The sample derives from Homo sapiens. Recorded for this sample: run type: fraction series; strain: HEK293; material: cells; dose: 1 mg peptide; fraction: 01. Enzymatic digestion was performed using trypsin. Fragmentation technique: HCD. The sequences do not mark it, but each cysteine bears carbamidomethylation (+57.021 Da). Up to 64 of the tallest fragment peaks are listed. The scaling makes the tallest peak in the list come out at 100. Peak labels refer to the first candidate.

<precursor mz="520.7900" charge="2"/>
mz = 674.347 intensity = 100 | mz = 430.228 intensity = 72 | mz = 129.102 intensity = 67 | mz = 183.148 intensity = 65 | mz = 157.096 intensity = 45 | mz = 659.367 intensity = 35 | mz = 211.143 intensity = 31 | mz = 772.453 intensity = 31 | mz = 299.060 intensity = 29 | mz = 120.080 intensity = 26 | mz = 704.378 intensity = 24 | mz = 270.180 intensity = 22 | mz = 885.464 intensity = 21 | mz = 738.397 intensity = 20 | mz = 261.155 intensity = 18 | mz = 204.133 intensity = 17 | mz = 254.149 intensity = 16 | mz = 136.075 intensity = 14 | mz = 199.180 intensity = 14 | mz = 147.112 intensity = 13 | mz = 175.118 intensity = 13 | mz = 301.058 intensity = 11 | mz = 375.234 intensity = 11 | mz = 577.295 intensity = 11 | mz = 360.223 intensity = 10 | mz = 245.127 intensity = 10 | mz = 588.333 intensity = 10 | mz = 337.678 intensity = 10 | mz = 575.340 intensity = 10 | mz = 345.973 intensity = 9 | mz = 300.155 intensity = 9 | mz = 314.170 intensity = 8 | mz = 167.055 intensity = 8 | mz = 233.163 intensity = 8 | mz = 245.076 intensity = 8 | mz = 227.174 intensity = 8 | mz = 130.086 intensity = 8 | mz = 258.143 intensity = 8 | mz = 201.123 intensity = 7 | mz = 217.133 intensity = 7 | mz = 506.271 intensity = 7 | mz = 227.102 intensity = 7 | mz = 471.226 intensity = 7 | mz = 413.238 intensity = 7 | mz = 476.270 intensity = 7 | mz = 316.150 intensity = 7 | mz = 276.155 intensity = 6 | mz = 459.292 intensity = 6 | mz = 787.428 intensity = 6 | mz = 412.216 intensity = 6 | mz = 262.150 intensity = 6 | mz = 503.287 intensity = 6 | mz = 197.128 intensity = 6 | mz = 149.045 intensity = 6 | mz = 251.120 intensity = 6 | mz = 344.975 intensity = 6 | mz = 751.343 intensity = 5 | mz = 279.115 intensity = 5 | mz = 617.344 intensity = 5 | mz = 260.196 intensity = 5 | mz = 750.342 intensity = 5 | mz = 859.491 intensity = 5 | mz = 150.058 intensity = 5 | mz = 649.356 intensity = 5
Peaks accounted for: y6 at 674.347; y4 at 430.228; a1 at 129.102; int. PI-CO at 183.148; b1 at 157.096; int. PI at 211.143; Imm-F at 120.080; y2 at 204.133; b2 at 254.149; y1 at 147.112; y5 at 577.295; int. PF at 245.127; y6^2+ at 337.678; y1-NH3 at 130.086; int. PF-CO at 217.133; int. PE at 227.102; y3-NH3 at 316.150; y7 at 787.428; y4-H2O at 412.216
Match: [Carbamyl]-LPIPFPEGK
Reliability: confident
Runners-up: none in contention
Monoisotopic mass: 1039.5702 Da
Bonds covered: 7 of 8
From protein: Serine/threonine-protein kinase VRK2 (VRK2, Q86Y07)
Protein positions: 11-19
Taxon: Homo sapiens